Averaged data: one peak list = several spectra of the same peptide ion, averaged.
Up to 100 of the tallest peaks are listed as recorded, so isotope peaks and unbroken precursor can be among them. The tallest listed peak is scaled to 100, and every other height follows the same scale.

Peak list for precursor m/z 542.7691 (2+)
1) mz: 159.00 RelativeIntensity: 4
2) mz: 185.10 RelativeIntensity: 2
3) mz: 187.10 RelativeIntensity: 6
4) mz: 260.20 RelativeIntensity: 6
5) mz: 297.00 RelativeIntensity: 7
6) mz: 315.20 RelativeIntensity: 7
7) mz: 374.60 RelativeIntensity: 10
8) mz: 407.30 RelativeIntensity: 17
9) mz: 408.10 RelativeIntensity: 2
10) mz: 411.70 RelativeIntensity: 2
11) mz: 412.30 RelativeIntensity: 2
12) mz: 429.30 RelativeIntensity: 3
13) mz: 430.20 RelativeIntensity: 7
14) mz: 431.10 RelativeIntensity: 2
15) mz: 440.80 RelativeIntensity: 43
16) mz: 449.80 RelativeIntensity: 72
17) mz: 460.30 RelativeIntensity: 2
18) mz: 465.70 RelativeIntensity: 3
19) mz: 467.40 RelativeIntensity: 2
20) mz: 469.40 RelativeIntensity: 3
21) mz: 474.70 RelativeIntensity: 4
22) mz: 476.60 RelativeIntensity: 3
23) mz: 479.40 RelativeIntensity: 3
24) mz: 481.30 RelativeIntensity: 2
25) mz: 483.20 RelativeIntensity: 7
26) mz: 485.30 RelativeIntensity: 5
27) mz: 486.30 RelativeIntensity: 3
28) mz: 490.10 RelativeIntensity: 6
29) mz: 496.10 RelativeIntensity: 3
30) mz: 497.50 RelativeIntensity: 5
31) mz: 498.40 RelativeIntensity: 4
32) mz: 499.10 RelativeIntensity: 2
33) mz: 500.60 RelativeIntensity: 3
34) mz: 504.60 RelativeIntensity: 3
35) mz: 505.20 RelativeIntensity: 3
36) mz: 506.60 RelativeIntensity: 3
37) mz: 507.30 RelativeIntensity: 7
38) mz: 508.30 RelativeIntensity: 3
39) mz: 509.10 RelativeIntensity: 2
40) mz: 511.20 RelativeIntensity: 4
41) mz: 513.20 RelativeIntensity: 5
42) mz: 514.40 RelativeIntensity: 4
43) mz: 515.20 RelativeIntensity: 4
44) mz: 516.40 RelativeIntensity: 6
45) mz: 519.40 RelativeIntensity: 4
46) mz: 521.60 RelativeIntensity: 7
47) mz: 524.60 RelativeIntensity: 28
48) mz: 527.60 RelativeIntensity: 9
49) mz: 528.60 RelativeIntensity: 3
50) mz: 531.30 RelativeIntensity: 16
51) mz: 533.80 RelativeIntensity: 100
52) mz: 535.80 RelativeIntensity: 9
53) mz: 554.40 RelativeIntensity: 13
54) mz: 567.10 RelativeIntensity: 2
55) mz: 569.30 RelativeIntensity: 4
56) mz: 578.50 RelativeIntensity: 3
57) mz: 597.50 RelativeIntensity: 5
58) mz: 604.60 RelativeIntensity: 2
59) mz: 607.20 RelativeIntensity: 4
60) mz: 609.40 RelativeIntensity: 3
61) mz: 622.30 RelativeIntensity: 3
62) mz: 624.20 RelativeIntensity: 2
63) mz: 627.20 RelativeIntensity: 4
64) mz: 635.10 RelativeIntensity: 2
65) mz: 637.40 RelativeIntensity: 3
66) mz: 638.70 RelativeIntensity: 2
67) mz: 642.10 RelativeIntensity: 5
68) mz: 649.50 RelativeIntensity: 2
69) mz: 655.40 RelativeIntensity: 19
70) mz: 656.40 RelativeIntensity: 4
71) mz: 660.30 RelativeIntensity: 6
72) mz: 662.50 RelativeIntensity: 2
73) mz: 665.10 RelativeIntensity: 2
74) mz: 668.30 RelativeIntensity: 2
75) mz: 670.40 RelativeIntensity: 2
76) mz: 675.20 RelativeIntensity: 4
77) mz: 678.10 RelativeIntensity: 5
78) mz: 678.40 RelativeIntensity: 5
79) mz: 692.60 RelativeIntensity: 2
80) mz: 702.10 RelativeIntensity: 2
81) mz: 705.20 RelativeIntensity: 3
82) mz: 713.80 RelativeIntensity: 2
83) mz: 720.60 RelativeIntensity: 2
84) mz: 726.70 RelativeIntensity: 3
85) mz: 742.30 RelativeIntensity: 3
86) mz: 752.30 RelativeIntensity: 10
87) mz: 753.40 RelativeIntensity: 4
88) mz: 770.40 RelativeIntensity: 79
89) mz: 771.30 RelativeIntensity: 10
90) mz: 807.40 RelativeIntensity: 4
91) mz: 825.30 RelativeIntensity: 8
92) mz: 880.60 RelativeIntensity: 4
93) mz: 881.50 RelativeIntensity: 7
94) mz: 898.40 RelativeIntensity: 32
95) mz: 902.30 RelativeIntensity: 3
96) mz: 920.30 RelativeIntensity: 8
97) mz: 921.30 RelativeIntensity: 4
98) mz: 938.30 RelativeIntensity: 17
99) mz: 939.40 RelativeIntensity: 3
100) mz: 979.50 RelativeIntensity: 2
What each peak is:
| m/z | ion |
|---|---|
| 260.20 | y2 |
| 407.30 | y3 |
| 554.40 | y4 |
| 655.40 | y5 |
| 770.40 | y6 |
| 898.40 | y7 |
| 449.80 | y7²⁺ |
| 187.10 | b2 |
| 315.20 | b3 |
| 430.20 | b4 |
| 531.30 | b5 |
| 825.30 | b7 |
| 938.30 | b8 |
| 637.40 | y5-H2O |
| 881.50 | y7-NH3 |
| 440.80 | y7-H2O²⁺ |
| 513.20 | b5-H2O |
| 660.30 | b6-H2O |
| 807.40 | b7-H2O |
| 920.30 | b8-H2O |
| 533.80 | parent-H2O²⁺ |
| 408.10 | y3 M+1 |
| 431.10 | b4 M+1 |
| 656.40 | y5 M+1 |
| 771.30 | y6 M+1 |
| 921.30 | b8-H2O M+1 |
| 939.40 | b8 M+1 |
Call: DAQDTFFLK (confidence 0.99)
Modified residues: none
Elemental formula: C50H73N11O16
Monoisotopic mass: 1083.5237 Da
Bond coverage: 7 of 8
From protein: Phenylalanine--tRNA ligase alpha subunit (frs2, O42870)
Taxon: Schizosaccharomyces pombe
Order not fixed by the main ion series: D1-A2

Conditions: The sample analysed here came from Schizosaccharomyces pombe. Ion dissociation was performed by CID. Low-resolution MS/MS; allow 0.5 m/z on fragment masses.